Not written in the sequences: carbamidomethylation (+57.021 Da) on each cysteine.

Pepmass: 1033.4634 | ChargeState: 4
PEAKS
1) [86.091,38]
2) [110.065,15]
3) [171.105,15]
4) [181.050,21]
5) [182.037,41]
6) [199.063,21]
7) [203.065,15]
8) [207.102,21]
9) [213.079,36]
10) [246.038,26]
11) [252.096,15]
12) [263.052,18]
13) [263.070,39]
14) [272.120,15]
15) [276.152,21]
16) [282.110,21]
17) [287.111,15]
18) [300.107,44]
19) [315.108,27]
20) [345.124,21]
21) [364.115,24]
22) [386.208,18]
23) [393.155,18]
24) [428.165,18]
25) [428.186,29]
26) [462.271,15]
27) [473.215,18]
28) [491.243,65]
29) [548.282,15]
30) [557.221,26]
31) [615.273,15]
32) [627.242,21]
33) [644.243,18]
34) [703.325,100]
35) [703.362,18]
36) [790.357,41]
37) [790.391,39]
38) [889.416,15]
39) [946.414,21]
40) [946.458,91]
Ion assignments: y6 703.33, y9 946.46, y4 491.24, y7 790.36, b2 263.07, internal PDSQE 557.22, b3 364.12, y2 276.15, y3-H2O 386.21, y8 889.42
Peptide: DM[+15.9949]TPGCTTEACDFRDSHESFAELDAVIIGVSPDSQEK
ID confidence: low
Not ruled out: none
Neutral mass: 4129.824 Da

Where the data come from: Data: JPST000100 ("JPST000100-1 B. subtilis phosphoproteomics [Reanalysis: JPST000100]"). Source species: Bacillus subtilis. Recorded for this sample: extract: phosphopeptide enrichment. The peptides result from digestion with trypsin. Recorded on TripleTOF 5600.